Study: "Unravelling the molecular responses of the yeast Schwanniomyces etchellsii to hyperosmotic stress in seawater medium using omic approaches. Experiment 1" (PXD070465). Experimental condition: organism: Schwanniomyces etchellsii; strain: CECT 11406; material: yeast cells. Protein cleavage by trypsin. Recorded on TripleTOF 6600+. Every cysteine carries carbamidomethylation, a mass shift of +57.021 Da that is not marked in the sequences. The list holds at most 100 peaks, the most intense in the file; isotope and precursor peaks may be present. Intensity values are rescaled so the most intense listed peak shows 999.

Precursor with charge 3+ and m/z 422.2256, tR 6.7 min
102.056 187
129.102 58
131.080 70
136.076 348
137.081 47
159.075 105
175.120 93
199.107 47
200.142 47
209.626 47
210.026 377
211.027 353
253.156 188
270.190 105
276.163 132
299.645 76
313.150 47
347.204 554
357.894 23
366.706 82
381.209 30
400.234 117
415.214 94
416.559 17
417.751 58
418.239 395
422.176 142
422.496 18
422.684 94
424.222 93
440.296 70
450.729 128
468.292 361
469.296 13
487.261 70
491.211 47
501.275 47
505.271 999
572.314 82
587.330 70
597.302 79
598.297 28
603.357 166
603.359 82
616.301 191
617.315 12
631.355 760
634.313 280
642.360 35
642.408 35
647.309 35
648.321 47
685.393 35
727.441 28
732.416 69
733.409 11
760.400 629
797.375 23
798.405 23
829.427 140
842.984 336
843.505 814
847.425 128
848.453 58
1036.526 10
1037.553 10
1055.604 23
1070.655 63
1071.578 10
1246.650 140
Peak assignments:
102.056,E immonium
131.080,int SA-CO
136.076,Y immonium
159.075,int SA
175.120,y1
199.107,int PT
209.626,y4²⁺
270.190,b2
276.163,y2
347.204,y3
400.234,y4-H2O
415.214,b7-H2O²⁺
416.559,parent-NH3³⁺
418.239,y4
424.222,b7²⁺
440.296,a4
450.729,b8-H2O²⁺
468.292,b4
469.296,b4 iso1
487.261,y5-H2O
491.211,int PTYE
505.271,y5
603.359,a5
616.301,y6-H2O
631.355,b5
634.313,y6
760.400,b6
797.375,y7
829.427,b7-H2O
847.425,b7
Proposed sequence: IRPTYESAATR (prob. 0.99)
Modifications: none | Mass error: -1.7 ppm | Share of listed intensity explained: 62% | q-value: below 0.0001 | Neutral mass: 1263.655 Da | Stretches of unproven order: I1-R2, P3-T4